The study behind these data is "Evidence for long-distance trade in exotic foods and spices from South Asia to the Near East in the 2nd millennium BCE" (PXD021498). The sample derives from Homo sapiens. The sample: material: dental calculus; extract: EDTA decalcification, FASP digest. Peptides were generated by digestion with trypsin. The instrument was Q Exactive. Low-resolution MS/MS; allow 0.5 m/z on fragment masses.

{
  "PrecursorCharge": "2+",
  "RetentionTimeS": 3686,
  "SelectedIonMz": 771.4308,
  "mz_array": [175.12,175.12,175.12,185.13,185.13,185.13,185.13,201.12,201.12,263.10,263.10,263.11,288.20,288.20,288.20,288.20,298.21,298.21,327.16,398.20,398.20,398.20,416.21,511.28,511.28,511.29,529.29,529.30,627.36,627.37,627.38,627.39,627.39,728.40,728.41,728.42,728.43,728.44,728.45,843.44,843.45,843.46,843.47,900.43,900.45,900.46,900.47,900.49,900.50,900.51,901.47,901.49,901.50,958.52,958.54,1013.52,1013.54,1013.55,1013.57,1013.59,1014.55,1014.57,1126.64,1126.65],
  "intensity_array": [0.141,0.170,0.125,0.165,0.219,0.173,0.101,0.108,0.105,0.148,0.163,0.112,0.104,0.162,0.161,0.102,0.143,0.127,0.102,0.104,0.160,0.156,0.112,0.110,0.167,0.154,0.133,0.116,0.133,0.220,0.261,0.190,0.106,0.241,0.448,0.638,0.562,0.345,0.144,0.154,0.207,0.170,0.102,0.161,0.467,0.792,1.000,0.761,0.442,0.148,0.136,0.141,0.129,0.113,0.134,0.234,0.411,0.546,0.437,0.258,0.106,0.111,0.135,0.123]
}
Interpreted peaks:
175.12: y1
288.20: y2
416.21: y3
511.28: b4-NH3
529.29: y4
900.43: b7
1013.55: b8
1126.64: b9
Putative IDs:
1. IEERNEELLKLR | high, 90%
PTMs: none | Calculated monoisotopic mass: 1540.8573 Da | Explained intensity: 11% | Backbone bonds with an ion: 5 of 11 | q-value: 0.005 | Source protein: Cilia- and flagella-associated protein 184 (CFAP184, Q2M329) | Organism: Homo sapiens | Precursor neutral mass: 1540.847 Da | Stretches of unproven order: I1-E7